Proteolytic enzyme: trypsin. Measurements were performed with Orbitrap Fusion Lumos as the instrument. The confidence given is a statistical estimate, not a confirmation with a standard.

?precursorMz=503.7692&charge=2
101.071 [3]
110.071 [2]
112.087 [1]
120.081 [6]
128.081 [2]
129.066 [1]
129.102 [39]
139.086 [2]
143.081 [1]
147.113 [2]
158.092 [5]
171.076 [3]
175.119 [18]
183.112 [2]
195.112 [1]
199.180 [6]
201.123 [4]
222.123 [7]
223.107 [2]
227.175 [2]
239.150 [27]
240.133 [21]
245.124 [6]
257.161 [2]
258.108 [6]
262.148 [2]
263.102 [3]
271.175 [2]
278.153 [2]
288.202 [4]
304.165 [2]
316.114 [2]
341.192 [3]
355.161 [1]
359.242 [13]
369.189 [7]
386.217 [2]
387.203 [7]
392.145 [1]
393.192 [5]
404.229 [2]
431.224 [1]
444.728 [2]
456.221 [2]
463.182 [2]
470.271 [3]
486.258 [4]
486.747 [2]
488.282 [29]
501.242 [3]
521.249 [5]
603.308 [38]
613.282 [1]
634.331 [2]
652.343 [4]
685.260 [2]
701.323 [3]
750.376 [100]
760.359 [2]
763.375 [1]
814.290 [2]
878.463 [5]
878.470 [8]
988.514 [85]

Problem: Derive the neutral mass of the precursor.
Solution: 1005.524 Da [(m/z − 1.00728) × 2].

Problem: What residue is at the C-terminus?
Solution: R = arginine.

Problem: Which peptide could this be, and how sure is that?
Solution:
1. QKFDEALR: secure, 99%

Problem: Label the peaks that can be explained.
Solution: [(750.38, "y6"), (603.31, "y5"), (488.28, "y4"), (239.15, "b2-H2O"), (240.13, "b2-NH3"), (175.12, "y1"), (359.24, "y3"), (878.47, "y7"), (387.20, "b3-NH3"), (120.08, "immonium F"), (158.09, "y1-NH3"), (288.20, "y2"), (501.24, "b4-H2O"), (470.27, "y4-H2O"), (263.10, "int FD"), (101.07, "a1"), (701.32, "b6-H2O"), (271.18, "y2-NH3"), (404.23, "b3"), (257.16, "b2"), (463.18, "int FDEA"), (386.22, "b3-H2O"), (316.11, "int DEA"), (112.09, "immonium R-NH3"), (431.22, "y7-NH3(2+)"), (392.15, "int FDE")]

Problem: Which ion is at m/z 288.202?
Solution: m/z 288.202 is identified as y2, representing the last 2 residues (LR), charge 1+.

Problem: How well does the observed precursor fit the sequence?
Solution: The calculated value is m/z 503.7694, and the resulting error is -0.5 ppm.

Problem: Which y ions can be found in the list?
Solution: y1, y2, y3, y4, y5, y6 and y7.